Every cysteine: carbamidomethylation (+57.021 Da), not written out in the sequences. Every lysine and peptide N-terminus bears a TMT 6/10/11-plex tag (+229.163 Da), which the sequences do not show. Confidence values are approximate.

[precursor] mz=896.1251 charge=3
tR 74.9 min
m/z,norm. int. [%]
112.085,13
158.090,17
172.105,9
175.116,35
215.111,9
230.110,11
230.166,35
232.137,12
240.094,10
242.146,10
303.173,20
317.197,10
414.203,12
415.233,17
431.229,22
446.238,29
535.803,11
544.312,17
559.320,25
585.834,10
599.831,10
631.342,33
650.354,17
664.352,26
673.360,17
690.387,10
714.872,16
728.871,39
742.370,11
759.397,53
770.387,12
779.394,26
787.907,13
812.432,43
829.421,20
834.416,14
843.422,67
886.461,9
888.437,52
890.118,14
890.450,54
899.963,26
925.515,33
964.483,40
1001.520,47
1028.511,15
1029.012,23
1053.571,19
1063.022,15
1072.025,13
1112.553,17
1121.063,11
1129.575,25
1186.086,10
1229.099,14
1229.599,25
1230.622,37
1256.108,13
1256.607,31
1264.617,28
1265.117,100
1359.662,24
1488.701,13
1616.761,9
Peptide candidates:
1. SELNRLQQEETQLEQSIQAGR 0.99
Calculated monoisotopic mass: 2685.3885 Da
Precursor mass error: -13.0 ppm
Matched intensity: 77%
Bond coverage: 19 of 20
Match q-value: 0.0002
Protein match: Epidermal growth factor receptor substrate 15-like 1 (Eps15l1, Q60902)
Stretches of unproven order: L6-Q7
Fragment assignments: 112.085 [immonium R-NH3] | 158.090 [y1-NH3] | 175.116 [y1] | 215.111 [y2-NH3] | 230.110 [internal TQ] | 230.166 [whole tag] | 232.137 [y2] | 242.146 [internal LQ] | 303.173 [y3] | 317.197 [b1] | 414.203 [y4-NH3] | 415.233 [b5 2+] | 431.229 [y4] | 446.238 [b2] | 535.803 [b7 2+] | 544.312 [y5] | 559.320 [b3] | 599.831 [b8 2+] | 631.342 [y6] | 664.352 [b9 2+] | 673.360 [b4] | 728.871 [b10 2+] | 742.370 [y7-NH3] | 759.397 [y7] | 770.387 [b11-H2O 2+] | 779.394 [b11 2+] | 812.432 [b5-NH3] | 834.416 [b12-H2O 2+] | 843.422 [b12 2+] | 888.437 [y8] | 890.118 [precursor-H2O 3+] | 890.450 [precursor-NH3 3+] | 899.963 [b13 2+] | 925.515 [b6-NH3] | 964.483 [b14 2+] | 1001.520 [y9] | 1028.511 [b15 2+] | 1029.012 [b15 2+ isotope] | 1053.571 [b7-NH3] | 1063.022 [b16-H2O 2+] | 1072.025 [b16 2+] | 1112.553 [y10-NH3] | 1121.063 [y19 2+] | 1129.575 [y10] | 1230.622 [y11] | 1359.662 [y12] | 1488.701 [y13] | 1616.761 [y14]

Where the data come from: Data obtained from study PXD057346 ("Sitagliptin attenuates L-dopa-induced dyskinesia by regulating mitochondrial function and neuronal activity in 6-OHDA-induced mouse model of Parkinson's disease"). In terms of species, the sample is from Mus musculus. Sample details: run type: fraction series; material: striatum; mixed conditions: vehicle + L-dopa and sitagliptin + L-dopa; fraction: fraction 05. Cleaved with trypsin. The instrument was Orbitrap Exploris 240, and the fragmentation method was HCD.